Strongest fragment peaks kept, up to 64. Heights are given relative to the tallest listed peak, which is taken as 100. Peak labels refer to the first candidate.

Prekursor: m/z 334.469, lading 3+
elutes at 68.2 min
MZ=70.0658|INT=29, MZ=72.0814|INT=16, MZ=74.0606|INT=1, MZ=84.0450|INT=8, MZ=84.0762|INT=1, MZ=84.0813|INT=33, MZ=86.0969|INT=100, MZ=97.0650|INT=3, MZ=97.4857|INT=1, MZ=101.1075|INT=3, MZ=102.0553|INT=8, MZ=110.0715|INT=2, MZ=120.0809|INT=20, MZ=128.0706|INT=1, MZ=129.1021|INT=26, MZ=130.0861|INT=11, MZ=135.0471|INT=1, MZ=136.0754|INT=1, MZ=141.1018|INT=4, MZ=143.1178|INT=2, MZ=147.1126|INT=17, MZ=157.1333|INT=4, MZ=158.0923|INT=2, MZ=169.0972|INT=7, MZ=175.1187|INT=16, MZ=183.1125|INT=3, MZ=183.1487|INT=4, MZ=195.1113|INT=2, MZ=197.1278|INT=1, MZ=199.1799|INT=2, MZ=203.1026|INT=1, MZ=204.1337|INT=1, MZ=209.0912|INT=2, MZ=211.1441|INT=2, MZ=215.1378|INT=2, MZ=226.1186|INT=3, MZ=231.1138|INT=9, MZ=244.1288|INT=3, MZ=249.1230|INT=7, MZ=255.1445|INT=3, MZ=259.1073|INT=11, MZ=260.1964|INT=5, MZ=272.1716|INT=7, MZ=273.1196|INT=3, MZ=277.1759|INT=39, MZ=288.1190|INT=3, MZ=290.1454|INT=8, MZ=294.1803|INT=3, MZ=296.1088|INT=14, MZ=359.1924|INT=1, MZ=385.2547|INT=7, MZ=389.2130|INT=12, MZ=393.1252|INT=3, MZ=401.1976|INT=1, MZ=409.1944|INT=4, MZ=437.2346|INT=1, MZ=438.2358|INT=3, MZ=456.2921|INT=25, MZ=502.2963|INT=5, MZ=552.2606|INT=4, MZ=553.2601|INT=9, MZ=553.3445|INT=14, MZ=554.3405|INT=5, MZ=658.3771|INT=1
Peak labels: y(1) +K at 147.1126, y(1)(2+) at 74.0606, y(2) +C[+45.9877] at 296.1088, y(3) +I at 409.1944, b(2) +KD at 244.1288, b(3) +C[+45.9877] at 393.1252, y(1)-H2O at 129.1021, y(1)-NH3 at 130.0861, b(2)-H2O at 226.1186, a(1) at 101.1075, immonium E-H2O at 84.0450, immonium K-NH3 at 84.0813, immonium L/I at 86.0969, immonium E at 102.0553
Top candidate: KDC[+45.9877]EAIC[+45.9877]K, 98%
Chemical formula: C38H68N10O13S4; Share of listed intensity explained: 42%; Bonds covered: 5 of 7; Measured neutral mass: 1000.385 Da; Stretches of unproven order: K1-D2, E4-A5

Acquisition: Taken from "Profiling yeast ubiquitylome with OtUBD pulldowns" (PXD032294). The sample was obtained from Saccharomyces cerevisiae. Sample details: material: whole cell lysate, affinity pulldown eluate; medium: YPD; time: mid-exponential phase. The digesting enzyme was trypsin. Which instrument? Q Exactive.